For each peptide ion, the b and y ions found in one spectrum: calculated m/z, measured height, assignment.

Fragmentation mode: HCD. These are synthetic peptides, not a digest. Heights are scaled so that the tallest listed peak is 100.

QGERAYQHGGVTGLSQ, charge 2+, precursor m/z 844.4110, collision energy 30
147.08	27	y1
234.11	57	y2
404.21	8	y4
485.73	9	b8^2
505.26	22	y5
514.24	11	b9^2
542.75	66	b10^2
592.28	59	b11^2
642.81	31	b12^2
671.32	100	b13^2
705.33	41	b6
718.37	18	y8
727.86	73	b14^2
771.38	44	b15^2
780.38	8	y15^2
833.39	51	b7
855.43	30	y9
970.45	55	b8
1027.47	21	b9
1084.49	11	b10
1183.56	29	b11

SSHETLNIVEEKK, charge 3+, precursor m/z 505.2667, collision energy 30
147.11	11	y1
175.07	2	b2
275.21	29	y2
312.13	6	b3
316.68	14	y5^2
328.16	2	b6^2
373.23	5	y6^2
385.18	16	b7^2
404.25	12	y3
430.25	5	y7^2
441.17	13	b4
441.72	7	b8^2
533.29	74	y4
537.31	2	y9^2
542.22	31	b5
601.83	2	y10^2
632.36	100	y5
655.30	23	b6
670.36	8	y11^2
684.34	4	b12^2
745.45	18	y6
769.35	89	b7
859.49	10	y7
882.43	28	b8

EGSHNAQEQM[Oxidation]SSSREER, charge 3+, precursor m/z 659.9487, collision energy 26
304.16	29	y2
691.80	29	y11^2
727.32	43	y12^2
784.34	100	y13^2
837.84	29	b15^2

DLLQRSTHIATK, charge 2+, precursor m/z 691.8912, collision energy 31
147.11	24	y1
229.12	11	b2
248.16	52	y2
319.20	69	y3
432.28	26	y4
476.25	100	b8^2
532.80	52	b9^2
568.31	62	b10^2
569.34	7	y5
577.84	5	y10^2
618.84	36	b11^2
626.36	5	b5
634.38	40	y11^2
757.42	4	y7
814.44	27	b7
913.52	4	y8
951.50	64	b8
1041.58	5	y9
1064.58	44	b9
1135.62	33	b10
1154.66	4	y10

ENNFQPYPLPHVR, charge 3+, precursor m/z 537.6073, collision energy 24
175.12	2	y1
244.09	7	b2
254.65	9	y4^2
358.14	6	b3
359.72	33	y6^2
411.25	1	y3
441.25	8	y7^2
489.78	65	y8^2
505.20	6	b4
508.30	46	y4
553.81	7	y9^2
621.38	4	y5
627.34	3	y10^2
633.26	19	b5
684.36	4	y11^2
718.44	100	y6
730.32	9	b6
881.50	3	y7
893.38	5	b7
978.55	10	y8

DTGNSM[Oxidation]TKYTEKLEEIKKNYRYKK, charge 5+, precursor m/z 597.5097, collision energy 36
147.11	94	y1
217.08	100	b2
275.21	9	y2
379.22	4	y5^2
414.26	6	y9^3
436.24	10	y6^2
438.27	6	y3
457.27	7	y10^3
500.29	46	y7^2
537.98	15	y12^3
564.34	36	y8^2
580.68	27	y13^3
620.88	32	y9^2
623.69	3	y14^3
657.37	21	y15^3
685.40	36	y10^2
711.73	26	y16^3
749.92	79	y11^2
754.43	13	y17^3
757.44	13	y5
788.11	14	y18^3
806.46	85	y12^2
837.12	9	y19^3
866.13	15	y20^3
870.51	24	y13^2
871.48	52	y6
935.03	11	y14^2
985.56	17	y15^2
999.57	36	y7
1067.09	18	y16^2
1127.67	13	y8

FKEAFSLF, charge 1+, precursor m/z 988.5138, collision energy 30
276.17	18	b2
279.17	7	y2
405.21	28	b3
476.25	100	b4
623.32	55	b5
710.35	25	b6
823.43	31	b7
841.45	10	y7

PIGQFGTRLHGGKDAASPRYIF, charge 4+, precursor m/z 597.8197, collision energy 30
166.09	48	y1
211.14	18	b2
268.17	4	b3
348.20	4	y5^2
396.22	3	b4
450.59	6	b13^3
488.93	8	b14^3
512.61	10	b15^3
536.29	12	b16^3
543.29	4	b5
554.31	3	b10^2
563.31	1	y15^3
565.30	6	b17^3
584.31	4	y10^2
612.82	4	y11^2
616.00	4	y17^3
641.33	5	y12^2
665.02	6	y18^3
675.38	6	b13^2
695.39	21	y5
704.04	5	b20^3
707.70	6	y19^3
709.86	3	y13^2
726.71	100	y20^3
732.89	1	b14^2
741.73	18	b21^3
764.41	31	y21^3
768.41	4	b15^2
782.42	16	y6
853.46	12	y7
923.49	4	y17^2
924.49	10	y8
997.02	6	y18^2
1039.52	8	y9

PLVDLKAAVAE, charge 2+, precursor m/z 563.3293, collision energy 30
148.06	32	y1
211.14	100	b2
219.10	41	y2
310.21	18	b3
369.23	4	b7^2
404.75	13	b8^2
425.24	18	b4
454.28	8	b9^2
489.80	10	b10^2
538.32	17	b5
588.34	10	y6
666.42	8	b6
701.42	14	y7
737.46	7	b7
808.49	18	b8
816.45	34	y8
907.56	22	b9
915.51	61	y9
978.60	12	b10
1028.60	16	y10

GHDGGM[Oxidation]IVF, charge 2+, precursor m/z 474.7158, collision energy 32
166.09	34	y1
195.09	3	b2
265.15	9	y2
286.10	28	b6^2
310.11	3	b3
342.64	2	b7^2
367.14	2	b4
424.16	9	b5
571.19	100	b6
684.28	75	b7
783.35	7	b8